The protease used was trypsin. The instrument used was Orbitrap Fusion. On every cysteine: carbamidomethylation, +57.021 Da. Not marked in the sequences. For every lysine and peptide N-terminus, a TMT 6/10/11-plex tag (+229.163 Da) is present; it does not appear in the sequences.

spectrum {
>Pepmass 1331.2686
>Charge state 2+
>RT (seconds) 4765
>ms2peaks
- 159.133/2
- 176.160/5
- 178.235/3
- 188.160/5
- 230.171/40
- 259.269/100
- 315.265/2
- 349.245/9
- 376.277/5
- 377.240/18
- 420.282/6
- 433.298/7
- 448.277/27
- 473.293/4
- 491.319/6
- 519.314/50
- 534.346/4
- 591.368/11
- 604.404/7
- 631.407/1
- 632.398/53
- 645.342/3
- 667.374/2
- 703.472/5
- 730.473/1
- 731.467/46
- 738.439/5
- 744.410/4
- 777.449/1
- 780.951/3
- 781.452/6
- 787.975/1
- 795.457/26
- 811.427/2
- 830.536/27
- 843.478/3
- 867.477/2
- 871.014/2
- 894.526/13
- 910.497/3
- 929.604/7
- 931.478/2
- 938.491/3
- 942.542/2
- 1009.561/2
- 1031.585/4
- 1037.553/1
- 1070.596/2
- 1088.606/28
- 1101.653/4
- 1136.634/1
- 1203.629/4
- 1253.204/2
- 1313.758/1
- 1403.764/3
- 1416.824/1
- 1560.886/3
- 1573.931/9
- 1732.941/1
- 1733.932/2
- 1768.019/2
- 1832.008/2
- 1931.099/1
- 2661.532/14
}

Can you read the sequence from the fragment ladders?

The precursor, m/z 1331.2686 with charge state 2+, has neutral mass 2660.523 Da.

Stepping through the y ions from the C-terminus, beginning from water plus a proton (19.018):
y1 376.277: +357.259 = K(+229.16)
y2 433.298: +57.021 = G
y3 534.346: +101.048 = T
y4 591.368: +57.022 = G
y5 738.439: +147.071 = F
y6 795.457: +57.018 = G
y7 894.526: +99.069 = V
y8 1031.585: +137.059 = H
y9 1088.606: +57.021 = G
y10 1203.629: +115.023 = perhaps D
y11 1560.886: +357.257 = K(+229.16)
y13 1732.941: +172.055 = a gap, perhaps D + G
y14 1832.008: +99.067 = V
MH+ exceeds the last y ion by 829.52, corresponding to an open gap

The b series goes from the N-terminus, and its starting value is a proton (1.007):
b1 377.240: +376.233 = F with the terminal +229.16
b2 448.277: +71.037 = A
b3 519.314: +71.037 = A
b4 632.398: +113.084 = L/I
b5 731.467: +99.069 = V
b6 830.536: +99.069 = V
b7 929.604: +99.068 = V
b9 1101.653: +172.049 = a gap, perhaps D + G
b11 1573.931: +472.278 = a gap, perhaps D + K(+229.16)
b13 1768.019: +194.088 = a gap, perhaps G + H, or P + P

Putting the steps together: FAALVVV[172.049]K[115.023]GHVGFGTGK. This is not a full sequence. Each L may be isoleucine.

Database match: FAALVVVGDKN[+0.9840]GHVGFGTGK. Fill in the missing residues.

The gap of 172.049 is GD, calculated 172.048.
The gap of 115.023 is N[+0.9840], calculated 115.027.
Its calculated mass is 2660.526 Da, and the precursor gives 2660.523.

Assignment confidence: 0.99
Matched peaks:
- intact tag, 230.171
- a1, 349.245
- y1, 376.277
- b1, 377.240
- a2, 420.282
- y2, 433.298
- b2, 448.277
- internal DK, 473.293
- a3, 491.319
- b3, 519.314
- y3, 534.346
- y4, 591.368
- a4, 604.404
- b4, 632.398
- internal GDKN[+0.9840], 645.342
- internal KN[+0.9840]GH, 667.374
- a5, 703.472
- b5, 731.467
- y5, 738.439
- y6-H2O, 777.449
- y11(2+), 780.951
- y6, 795.457
- b6, 830.536
- y7, 894.526
- b7, 929.604
- y8, 1031.585
- y9-H2O, 1070.596
- y9, 1088.606
- b9, 1101.653
- y10, 1203.629
- y11, 1560.886
- b11, 1573.931
- y13, 1732.941
- y13 13C, 1733.932
- b13, 1768.019
- y14, 1832.008
- precursor, 2661.532